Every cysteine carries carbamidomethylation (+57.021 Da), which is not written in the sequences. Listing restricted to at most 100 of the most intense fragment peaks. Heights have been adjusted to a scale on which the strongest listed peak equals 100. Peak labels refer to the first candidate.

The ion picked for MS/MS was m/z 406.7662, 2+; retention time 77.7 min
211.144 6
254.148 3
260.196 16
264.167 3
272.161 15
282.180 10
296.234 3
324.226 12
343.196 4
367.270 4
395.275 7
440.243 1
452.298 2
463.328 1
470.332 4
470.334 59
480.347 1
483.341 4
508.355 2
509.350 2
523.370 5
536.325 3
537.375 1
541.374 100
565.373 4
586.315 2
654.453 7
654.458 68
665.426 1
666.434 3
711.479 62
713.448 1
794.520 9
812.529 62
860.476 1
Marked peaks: y2 +LK at 260.196 | y4 +PL at 470.334 | y5 +A at 541.374 | y6 +I at 654.453 | y7 +G at 711.479 | b3 +TGI at 272.161 | b4 +A at 343.196 | b5 +P at 440.243 | b3-H2O at 254.148 | parent at 812.529 | internal PL at 211.144 | internal IAP at 282.180 | internal PLL at 324.226
Assignment: TGIAPLLK (prob. 0.99)
Molecular formula: C38H69N9O10; Monoisotopic mass: 811.5167 Da; Share of listed intensity explained: 73%; Backbone bonds with an ion: 6 of 7; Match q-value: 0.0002

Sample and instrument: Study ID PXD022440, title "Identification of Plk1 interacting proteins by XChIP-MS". The analysed material came from Xenopus laevis. Conditions of this sample: material: chromatin immunoprecipitate from sperm nuclei replicated in egg extract; extract: formaldehyde cross-linked chromatin immunoprecipitation, in-gel tryptic digest. Enzyme used for proteolysis: trypsin. The peptides were measured on TripleTOF 4600.